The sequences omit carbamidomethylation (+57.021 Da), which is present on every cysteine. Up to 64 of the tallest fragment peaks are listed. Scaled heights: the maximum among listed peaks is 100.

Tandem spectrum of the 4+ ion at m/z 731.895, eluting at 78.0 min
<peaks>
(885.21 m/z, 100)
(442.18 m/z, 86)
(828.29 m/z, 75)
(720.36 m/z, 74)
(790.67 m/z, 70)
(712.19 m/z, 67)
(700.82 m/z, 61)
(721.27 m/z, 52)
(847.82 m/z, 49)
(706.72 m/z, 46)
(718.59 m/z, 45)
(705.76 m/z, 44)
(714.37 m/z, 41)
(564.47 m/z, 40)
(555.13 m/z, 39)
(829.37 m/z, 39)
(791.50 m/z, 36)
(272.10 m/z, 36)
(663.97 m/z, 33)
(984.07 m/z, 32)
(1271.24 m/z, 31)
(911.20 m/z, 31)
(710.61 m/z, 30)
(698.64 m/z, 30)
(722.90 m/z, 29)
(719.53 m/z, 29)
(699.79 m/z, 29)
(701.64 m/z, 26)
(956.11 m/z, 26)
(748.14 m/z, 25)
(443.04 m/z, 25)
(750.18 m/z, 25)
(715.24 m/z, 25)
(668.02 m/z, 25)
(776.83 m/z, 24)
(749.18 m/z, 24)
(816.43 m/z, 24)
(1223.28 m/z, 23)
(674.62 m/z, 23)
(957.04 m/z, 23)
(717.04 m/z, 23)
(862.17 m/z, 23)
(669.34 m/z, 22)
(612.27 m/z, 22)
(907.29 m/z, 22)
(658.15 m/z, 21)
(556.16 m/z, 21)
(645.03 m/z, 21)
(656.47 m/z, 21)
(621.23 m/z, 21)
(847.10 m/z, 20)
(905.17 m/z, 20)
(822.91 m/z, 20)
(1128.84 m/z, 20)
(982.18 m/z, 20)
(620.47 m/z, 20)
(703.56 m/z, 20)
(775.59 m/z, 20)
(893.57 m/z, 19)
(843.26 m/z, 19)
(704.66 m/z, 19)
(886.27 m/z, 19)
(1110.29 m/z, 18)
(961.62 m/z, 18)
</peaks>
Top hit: VIQFLEKPGGADLEGMQVDTQILGLPR
Match confidence: 0.90
Monoisotopic mass: 2923.5477 Da
Explained intensity: 17%
Order taken from the database: V1-Q3, F4-L5, E6-E14, G15-M16, V18-Q21, G24-L25, P26-R27
Explained peaks:
272.10  y2
442.18  y4
443.04  y4 M+1
555.13  y5
620.47  y11++
714.37  y13++
775.59  y22+++
843.26  b16++
862.17  y24+++
907.29  b17++
1128.84  b21++

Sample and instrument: Untargeted LC-MS runs of samples labelled Opuntia (prickly pear cactus), in two groups coded E and EndoR that were acquired on different occasions. The sample was digested using trypsin. Fragmentation used: CID. Expect fragment mass errors of up to 0.5 m/z.